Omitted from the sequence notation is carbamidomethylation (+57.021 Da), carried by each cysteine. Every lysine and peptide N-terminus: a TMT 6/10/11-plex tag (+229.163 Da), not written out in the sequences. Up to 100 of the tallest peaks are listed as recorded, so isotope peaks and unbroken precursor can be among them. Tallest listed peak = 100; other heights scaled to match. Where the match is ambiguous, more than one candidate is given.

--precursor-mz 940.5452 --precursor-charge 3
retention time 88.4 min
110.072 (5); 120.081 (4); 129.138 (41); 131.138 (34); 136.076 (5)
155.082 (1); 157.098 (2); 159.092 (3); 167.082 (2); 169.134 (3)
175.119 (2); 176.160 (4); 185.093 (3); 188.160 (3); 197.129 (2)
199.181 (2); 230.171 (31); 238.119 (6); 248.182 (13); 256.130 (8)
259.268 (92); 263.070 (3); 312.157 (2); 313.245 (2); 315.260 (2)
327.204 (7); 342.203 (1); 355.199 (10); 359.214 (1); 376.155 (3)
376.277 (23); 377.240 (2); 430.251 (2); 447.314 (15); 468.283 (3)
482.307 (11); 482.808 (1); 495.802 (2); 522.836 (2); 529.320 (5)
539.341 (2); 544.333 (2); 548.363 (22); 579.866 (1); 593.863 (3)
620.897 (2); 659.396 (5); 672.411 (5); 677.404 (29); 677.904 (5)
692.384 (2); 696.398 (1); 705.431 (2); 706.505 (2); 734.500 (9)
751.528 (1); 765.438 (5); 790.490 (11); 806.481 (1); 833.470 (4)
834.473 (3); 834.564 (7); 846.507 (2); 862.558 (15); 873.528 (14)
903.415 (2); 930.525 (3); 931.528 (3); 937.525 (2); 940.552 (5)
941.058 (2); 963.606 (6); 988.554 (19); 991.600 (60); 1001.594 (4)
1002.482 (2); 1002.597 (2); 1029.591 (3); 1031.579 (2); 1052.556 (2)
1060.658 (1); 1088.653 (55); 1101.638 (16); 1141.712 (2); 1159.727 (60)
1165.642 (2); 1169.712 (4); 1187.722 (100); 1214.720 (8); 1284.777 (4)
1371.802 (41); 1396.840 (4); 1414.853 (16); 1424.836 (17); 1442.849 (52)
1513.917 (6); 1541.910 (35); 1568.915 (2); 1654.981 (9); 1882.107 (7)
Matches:
- FKQEPVPSAVILDM[+15.9949]LETAK	0.99
Mods: oxidation on M14 | Molecular formula: C120[13C]12H218N25[15N]3O36S | Precursor mass error: +0.5 ppm | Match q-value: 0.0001 | From protein: Putative NAD(P)H nitroreductase YfhC (yfhC, O31571) | Protein positions: 26-44 | Organism: Bacillus subtilis
Marked peaks: 376.277 is y1 | 447.314 is y2 | 548.363 is y3 | 677.404 is y4 | 790.490 is y5 | 937.525 is y6 | 1052.556 is y7 | 1165.642 is y8 | 377.240 is b1 | 734.500 is b2 | 862.558 is b3 | 991.600 is b4 | 1088.653 is b5 | 1187.722 is b6 | 1284.777 is b7 | 1371.802 is b8 | 1442.849 is b9 | 1541.910 is b10 | 659.396 is y4-18 | 873.528 is y6-64 | 988.554 is y7-64 | 1101.638 is y8-64 | 1214.720 is y9-64 | 1568.915 is y13-64 | 1169.712 is b6-18 | 1424.836 is b9-18 | 706.505 is a2 | 834.564 is a3 | 963.606 is a4 | 1060.658 is a5 | 1159.727 is a6 | 1414.853 is a9 | 1513.917 is a10 | 940.552 is precursor^3 | 157.098 is internal PS-28 | 167.082 is internal PS-18 | 169.134 is internal PV-28 | 185.093 is internal PS | 197.129 is internal PV | 238.119 is internal PSA-18 | 256.130 is internal PSA | 263.070 is internal DM[+15.9949] | 342.203 is internal ILD | 355.199 is internal VPSA | 376.155 is internal LDM[+15.9949] | 468.283 is internal PSAVI | 120.081 is F immonium | 230.171 is cleaved tag | 129.138 is tag reporter | 131.138 is tag reporter

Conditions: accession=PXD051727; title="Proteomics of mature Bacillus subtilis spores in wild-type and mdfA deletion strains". The sample was prepared from Bacillus subtilis PY79. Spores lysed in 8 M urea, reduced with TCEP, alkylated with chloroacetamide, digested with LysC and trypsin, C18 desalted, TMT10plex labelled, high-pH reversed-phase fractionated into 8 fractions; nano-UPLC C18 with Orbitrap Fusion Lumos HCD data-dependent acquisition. Recorded for this sample: strain: PY79; material: mature spores; extract: high pH reversed-phase peptide fraction; fraction: 5. The protease used was trypsin.